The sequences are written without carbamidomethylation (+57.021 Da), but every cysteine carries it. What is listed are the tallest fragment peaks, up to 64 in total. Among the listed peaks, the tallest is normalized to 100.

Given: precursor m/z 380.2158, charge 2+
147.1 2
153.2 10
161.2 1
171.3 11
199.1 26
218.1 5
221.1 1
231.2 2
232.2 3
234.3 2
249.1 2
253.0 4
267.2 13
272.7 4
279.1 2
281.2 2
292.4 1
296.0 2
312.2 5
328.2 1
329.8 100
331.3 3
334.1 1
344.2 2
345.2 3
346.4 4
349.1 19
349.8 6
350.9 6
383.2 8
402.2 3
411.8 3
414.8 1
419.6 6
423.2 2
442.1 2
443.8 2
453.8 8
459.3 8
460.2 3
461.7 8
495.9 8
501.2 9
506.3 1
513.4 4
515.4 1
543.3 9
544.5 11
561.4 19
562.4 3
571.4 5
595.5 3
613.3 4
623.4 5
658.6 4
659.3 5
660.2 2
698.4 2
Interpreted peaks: y(6) 2+ 329.8, b(2) 199.1, y(5) 561.4, a(2) 171.3, y(5)-H2O 543.3, y(2) 218.1, y(6) 658.6, b(6) 613.3, y(5) isotope 562.4, y(3) 331.3, y(5) 2+ 281.2
Possible peptides:
#1 TPTELAK: 99%
Elemental formula: C33H58N8O12
Monoisotopic mass: 758.4174 Da
Matched intensity: 47%
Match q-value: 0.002
Source protein: Vitamin D-binding protein (GC, P02774)
Location: 434-440
Measured neutral mass: 758.417 Da
Residues the ladder does not order: T3-E4

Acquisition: In terms of species, the sample is from Homo sapiens. Sample conditions: material: blood plasma, immunodepleted of 14 abundant proteins. Proteolysis was carried out with trypsin. How were the spectra acquired? On LTQ Orbitrap Elite, using CID. MS2 resolution: low (0.5 m/z tolerance).